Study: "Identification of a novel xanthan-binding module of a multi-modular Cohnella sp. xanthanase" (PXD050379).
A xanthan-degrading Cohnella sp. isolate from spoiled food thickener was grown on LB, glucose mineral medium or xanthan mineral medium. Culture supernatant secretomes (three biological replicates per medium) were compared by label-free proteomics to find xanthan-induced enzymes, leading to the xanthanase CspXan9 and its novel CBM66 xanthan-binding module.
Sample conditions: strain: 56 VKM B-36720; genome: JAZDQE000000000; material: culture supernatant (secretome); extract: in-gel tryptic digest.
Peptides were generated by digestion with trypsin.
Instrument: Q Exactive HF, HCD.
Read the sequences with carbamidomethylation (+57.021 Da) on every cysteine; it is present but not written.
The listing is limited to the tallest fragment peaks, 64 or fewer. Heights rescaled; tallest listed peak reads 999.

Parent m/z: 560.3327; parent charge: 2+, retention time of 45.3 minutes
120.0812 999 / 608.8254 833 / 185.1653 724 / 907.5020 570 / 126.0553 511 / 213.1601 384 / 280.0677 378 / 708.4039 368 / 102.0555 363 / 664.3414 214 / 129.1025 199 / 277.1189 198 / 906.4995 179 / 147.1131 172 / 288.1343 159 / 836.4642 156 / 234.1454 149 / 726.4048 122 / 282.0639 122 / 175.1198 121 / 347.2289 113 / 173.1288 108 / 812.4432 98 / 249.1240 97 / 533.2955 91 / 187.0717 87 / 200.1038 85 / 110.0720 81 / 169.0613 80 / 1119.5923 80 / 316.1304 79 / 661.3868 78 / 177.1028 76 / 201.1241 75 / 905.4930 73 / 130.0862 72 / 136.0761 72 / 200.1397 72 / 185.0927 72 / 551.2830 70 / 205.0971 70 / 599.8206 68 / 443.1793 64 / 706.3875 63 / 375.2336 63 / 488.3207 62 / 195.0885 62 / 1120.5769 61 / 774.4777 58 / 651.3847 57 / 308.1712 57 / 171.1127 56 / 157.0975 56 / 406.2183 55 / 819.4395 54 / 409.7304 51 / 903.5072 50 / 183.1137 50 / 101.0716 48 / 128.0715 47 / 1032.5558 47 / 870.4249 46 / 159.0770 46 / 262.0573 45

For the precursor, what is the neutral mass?
1118.651 Da, calculated as (m/z − 1.00728) × 2.

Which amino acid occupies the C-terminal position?
That is arginine (R).

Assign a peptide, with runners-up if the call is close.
{"LVAQGYILSR": "99%"}

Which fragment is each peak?
- Imm-Q, 101.0716
- Imm-Y, 136.0761
- y1, 175.1198
- a2, 185.1653
- b2, 213.1601
- y3, 375.2336
- y7-H2O++, 409.7304
- y4, 488.3207
- y5, 651.3847
- y6, 708.4039
- y7-NH3, 819.4395
- y7, 836.4642
- y8, 907.5020
Apparently also in the isolation window: EGFEPSEELKADISK, 3+, precursor 560.28. Ions: y1 147.1131, b2 187.0717, y2 234.1454, y3 347.2289, y5 533.2955, y6 661.3868, y7 774.4777, y9 1032.5558, y10 1119.5923